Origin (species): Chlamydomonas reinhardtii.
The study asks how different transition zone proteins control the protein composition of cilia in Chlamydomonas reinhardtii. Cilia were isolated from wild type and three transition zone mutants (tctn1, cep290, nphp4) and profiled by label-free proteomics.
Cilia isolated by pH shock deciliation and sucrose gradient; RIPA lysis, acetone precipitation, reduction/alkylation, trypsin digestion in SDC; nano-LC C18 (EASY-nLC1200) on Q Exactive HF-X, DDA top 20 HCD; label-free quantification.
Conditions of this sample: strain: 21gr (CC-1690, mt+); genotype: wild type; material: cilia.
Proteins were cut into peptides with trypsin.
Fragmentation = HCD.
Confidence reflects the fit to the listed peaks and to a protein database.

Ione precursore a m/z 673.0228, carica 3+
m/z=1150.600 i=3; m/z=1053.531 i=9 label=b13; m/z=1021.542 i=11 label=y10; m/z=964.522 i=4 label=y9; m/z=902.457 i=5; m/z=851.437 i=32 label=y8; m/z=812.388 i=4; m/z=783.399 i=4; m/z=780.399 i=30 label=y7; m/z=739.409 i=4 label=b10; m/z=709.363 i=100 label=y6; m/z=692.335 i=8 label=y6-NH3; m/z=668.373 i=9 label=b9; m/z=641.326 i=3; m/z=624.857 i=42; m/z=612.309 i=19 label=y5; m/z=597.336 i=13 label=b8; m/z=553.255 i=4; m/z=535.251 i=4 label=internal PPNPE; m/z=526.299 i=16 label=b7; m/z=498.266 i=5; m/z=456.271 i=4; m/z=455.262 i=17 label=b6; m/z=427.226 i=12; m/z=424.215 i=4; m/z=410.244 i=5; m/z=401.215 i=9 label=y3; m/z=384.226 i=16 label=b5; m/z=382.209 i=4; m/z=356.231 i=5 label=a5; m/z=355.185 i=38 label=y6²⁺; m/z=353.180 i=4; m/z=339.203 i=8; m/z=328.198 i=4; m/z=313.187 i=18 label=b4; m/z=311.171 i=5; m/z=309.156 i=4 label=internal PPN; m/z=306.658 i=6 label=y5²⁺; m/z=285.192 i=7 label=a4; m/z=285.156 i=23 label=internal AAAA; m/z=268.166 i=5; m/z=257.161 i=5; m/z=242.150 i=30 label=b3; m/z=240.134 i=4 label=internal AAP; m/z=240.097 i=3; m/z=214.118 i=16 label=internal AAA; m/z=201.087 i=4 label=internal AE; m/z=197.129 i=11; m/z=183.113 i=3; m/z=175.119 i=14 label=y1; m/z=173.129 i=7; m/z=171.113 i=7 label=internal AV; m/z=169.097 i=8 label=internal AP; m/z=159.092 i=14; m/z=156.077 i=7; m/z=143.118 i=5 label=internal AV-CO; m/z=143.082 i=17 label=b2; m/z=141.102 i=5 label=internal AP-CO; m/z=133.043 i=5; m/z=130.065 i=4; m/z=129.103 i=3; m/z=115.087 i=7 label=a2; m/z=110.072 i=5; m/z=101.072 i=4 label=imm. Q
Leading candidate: AAVAAAAAAAEQGLAAPPNPER
Match confidence: secure
Modified residues: none | Elemental formula: C86H141N27O29 | Share of listed intensity explained: 73% | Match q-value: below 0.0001 | Source protein: Flagellar radial spoke protein 1 (RSP1, Q27YU0) | Protein's organism: Chlamydomonas reinhardtii | Observed mass: 2016.047 Da